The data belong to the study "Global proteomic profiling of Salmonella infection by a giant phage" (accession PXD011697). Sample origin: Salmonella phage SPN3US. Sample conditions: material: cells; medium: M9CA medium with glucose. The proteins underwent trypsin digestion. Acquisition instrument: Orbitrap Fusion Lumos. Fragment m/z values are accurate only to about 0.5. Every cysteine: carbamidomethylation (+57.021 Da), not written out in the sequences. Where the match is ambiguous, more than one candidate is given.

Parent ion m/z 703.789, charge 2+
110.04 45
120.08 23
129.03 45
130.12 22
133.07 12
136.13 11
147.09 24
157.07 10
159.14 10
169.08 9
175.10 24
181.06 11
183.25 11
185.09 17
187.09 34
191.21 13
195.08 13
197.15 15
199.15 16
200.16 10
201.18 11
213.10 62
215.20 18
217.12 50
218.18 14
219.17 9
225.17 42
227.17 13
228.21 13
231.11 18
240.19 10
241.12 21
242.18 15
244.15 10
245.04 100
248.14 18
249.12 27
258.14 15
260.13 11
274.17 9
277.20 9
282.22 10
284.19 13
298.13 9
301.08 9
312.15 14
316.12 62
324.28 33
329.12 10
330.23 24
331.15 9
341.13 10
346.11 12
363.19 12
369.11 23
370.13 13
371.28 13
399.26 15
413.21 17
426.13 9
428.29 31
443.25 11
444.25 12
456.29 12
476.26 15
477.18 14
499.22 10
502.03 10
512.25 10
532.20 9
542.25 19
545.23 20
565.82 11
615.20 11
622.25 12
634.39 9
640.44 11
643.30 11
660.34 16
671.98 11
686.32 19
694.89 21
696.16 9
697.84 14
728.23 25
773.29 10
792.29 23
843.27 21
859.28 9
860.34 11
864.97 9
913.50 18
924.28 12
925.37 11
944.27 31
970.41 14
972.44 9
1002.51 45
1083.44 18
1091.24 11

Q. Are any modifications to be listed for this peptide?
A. No, none.

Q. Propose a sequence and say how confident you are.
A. DEAFTDGEETVHG
How sure: firm

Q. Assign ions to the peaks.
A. y2 at 213.10; y3 at 312.15; y4 at 413.21; y5 at 542.25; y7 at 728.23; y8 at 843.27; y9 at 944.27; b2 at 245.04; b3 at 316.12; y2-H2O at 195.08; b3-H2O at 298.13; a2 at 217.12; precursor-H2O++ at 694.89; immonium H at 110.04; immonium F at 120.08

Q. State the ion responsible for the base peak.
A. m/z 245.04 is b2: the first 2 residues (DE), charge 1+.